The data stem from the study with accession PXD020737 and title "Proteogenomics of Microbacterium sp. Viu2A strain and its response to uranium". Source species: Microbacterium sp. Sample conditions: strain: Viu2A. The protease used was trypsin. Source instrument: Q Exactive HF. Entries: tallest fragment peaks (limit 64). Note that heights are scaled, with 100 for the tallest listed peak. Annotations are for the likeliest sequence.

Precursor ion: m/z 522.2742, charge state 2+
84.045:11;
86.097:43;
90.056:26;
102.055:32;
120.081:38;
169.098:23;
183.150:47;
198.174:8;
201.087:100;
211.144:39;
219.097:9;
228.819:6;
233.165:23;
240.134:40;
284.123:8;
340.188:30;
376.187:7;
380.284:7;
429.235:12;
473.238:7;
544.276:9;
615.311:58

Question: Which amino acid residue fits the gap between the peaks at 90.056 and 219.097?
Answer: The separation is 129.041, consistent with glutamate (E) at residue mass 129.043.

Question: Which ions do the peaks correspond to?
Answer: y1+ (90.056), y2+ (219.097), y4+ (429.235), b3+ (376.187), b4+ (473.238), b5+ (544.276), b6+ (615.311), y2-H2O+ (201.087), a2+ (233.165), internal-PA (169.098), internal-PI-CO (183.150), internal-PI (211.144), internal-PAA (240.134), internal-DPA (284.123), internal-PIE (340.188), immonium E-H2O (84.045), immonium L/I (86.097), immonium E (102.055), immonium F (120.081)

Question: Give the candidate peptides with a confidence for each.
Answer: FLDPAAPIEA
Estimated confidence: 0.99
Also possible: none